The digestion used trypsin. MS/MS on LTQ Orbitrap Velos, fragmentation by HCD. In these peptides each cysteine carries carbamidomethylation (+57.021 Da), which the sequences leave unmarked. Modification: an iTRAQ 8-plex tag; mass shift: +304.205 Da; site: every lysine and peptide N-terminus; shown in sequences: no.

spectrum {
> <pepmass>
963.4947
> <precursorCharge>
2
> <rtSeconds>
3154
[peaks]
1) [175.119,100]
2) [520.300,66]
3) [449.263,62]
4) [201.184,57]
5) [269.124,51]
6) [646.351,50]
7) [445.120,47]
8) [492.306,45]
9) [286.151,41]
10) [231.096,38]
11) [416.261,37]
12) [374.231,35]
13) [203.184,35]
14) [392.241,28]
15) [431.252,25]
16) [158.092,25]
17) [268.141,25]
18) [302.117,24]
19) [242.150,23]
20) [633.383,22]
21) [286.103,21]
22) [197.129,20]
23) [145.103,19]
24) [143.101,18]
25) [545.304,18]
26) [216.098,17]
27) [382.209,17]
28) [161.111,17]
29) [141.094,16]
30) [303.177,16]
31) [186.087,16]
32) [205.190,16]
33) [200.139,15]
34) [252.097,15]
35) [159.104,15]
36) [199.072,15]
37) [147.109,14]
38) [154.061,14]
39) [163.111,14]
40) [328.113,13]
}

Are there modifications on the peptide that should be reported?
Yes, as follows: oxidation on M5.

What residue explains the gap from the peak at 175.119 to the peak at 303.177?
The residue mass of glutamine (Q) is 128.059, which matches the gap of 128.058.

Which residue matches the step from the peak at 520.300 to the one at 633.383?
Spacing 113.083 -> leucine or isoleucine (L/I), residue mass 113.084.

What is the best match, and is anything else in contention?
SGAIM[Oxidation]ANLSDTEIQR (prob. 0.99)

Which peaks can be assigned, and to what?
158.092	y(1)-NH3
175.119	y(1)
186.087	int(AN)
231.096	int(TE)
242.150	int(IQ)
286.151	y(2)-NH3
303.177	y(2)
392.241	b(1)
416.261	y(3)
431.252	b(2)-H2O
449.263	b(2)
492.306	a(3)
520.300	b(3)
545.304	y(4)
633.383	b(4)
646.351	y(5)

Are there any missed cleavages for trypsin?
The peptide contains none.

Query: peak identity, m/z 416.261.
m/z 416.261 is identified as y(3), representing the last 3 residues (IQR), charge 1+.